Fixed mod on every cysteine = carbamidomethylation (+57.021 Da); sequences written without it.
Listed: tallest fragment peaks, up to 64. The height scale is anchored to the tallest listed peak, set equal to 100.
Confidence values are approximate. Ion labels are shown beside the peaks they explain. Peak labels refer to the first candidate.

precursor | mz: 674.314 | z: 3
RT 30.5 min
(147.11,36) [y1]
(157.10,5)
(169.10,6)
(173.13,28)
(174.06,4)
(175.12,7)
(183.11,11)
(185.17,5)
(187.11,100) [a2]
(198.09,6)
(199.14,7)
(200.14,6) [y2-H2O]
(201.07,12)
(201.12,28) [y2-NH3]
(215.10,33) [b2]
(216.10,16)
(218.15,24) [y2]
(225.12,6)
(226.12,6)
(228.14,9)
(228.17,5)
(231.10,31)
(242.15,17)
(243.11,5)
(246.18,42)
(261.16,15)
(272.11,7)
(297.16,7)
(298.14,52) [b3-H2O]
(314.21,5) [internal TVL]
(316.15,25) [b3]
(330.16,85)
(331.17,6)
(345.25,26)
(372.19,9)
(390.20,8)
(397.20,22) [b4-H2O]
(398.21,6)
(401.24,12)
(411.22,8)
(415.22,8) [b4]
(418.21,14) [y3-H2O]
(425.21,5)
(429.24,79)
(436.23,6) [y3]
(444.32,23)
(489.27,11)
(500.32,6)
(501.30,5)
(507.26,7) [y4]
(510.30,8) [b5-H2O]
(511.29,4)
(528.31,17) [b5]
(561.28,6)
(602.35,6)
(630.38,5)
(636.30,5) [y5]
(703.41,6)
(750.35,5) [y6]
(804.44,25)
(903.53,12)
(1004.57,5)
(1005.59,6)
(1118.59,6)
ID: DVTVLQNTDGNNNEAW[Dioxidation]AK
Assignment confidence: probable, 90%
PTMs: dioxidation on W16
Calculated monoisotopic mass: 2019.9134 Da
Backbone bonds with an ion: 10 of 17
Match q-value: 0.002
Protein match: Lactotransferrin (LTF, P02788)
Location: 566-583
Order taken from the database: D1-V2, Q6-N12

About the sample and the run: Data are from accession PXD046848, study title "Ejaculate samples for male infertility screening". Sampled organism(s): Homo sapiens. Sample conditions: material: whole ejaculate; clinical group: healthy normozoospermic fertile. The protease here was trypsin. MS/MS acquired on Q Exactive HF.